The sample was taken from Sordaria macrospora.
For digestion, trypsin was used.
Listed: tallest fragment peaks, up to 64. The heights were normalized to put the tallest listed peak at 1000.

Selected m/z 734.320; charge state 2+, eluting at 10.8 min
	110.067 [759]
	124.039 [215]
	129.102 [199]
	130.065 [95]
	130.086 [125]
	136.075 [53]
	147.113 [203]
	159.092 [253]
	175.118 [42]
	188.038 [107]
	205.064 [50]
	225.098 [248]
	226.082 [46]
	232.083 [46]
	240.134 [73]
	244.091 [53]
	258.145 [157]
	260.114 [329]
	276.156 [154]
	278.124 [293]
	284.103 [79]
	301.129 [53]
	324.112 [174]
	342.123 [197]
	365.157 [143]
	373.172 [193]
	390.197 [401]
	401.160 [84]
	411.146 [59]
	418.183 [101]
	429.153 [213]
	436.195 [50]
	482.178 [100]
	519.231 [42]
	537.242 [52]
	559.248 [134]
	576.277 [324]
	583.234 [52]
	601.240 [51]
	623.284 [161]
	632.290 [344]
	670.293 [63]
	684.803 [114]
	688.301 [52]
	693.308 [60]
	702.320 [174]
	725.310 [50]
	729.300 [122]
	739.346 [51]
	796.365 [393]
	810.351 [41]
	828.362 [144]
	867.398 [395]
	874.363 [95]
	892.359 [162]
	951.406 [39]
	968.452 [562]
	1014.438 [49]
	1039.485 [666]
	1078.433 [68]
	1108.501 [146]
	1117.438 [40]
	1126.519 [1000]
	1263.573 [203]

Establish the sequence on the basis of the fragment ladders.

Precursor (2+) at m/z 734.320: neutral mass 1466.625 Da.

Stepping through the y ions from the C-terminus, beginning from water plus a proton (19.018):
y1 147.113: +128.095 = K
y2 276.156: +129.043 = E
y3 390.197: +114.041 = N
y4 576.277: +186.080 = W
y5 739.346: +163.069 = Y
y6 796.365: +57.019 = G
y7 867.398: +71.033 = A
y8 968.452: +101.054 = T
y9 1039.485: +71.033 = A
y10 1126.519: +87.034 = S
y11 1263.573: +137.054 = H
Final y -> MH+: 204.06 = a gap, perhaps G + M(+15.99)

From the N-terminus, the b series, with one proton (1.007) as its origin:
b2 205.064: +204.057 = a gap, perhaps G + M(+15.99)
b3 342.123: +137.059 = H
b4 429.153: +87.030 = S
b6 601.240: +172.087 = a gap, perhaps A + T
b ion 729.300: +128.060 = a gap, perhaps Q, or A + G
b ion 892.359: +163.059 = Y
b ion 1078.433: +186.074 = W
What remains between the final b ion and the whole peptide (MH+, less water)? 371.19 = a gap of unknown composition

From these steps alone: (204.057 Da)HSATAGYWNEK.

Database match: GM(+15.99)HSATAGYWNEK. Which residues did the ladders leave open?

204.057 Da is GM(+15.99), whose residues add up to 204.057.
Peptide mass: 1466.625 Da (calculated).

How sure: 0.99
Fragment assignments: 129.102 y1-H2O, 130.086 y1-NH3, 136.075 Imm-Y, 147.113 y1, 159.092 Imm-W, 205.064 b2, 225.098 int. HS, 226.082 int. NE-H2O, 244.091 int. NE, 258.145 y2-H2O, 276.156 y2, 278.124 b3-CH4SO, 301.129 int. WN, 324.112 b3-H2O, 342.123 b3, 365.157 b8^2, 373.172 y3-NH3, 390.197 y3, 401.160 a4, 411.146 b4-H2O, 429.153 b4, 436.195 b5-CH4SO, 482.178 b5-H2O, 537.242 b6-CH4SO, 559.248 y4-NH3, 576.277 y4, 583.234 b6-H2O, 601.240 b6, 623.284 y11-H2O^2, 632.290 y11^2, 702.320 prec-CH4SO^2, 725.310 prec-H2O^2, 729.300 b8, 739.346 y5, 796.365 y6, 828.362 b9-CH4SO, 867.398 y7, 874.363 b9-H2O, 892.359 b9, 968.452 y8, 1014.438 b10-CH4SO, 1039.485 y9, 1078.433 b10, 1108.501 y10-H2O, 1126.519 y10, 1263.573 y11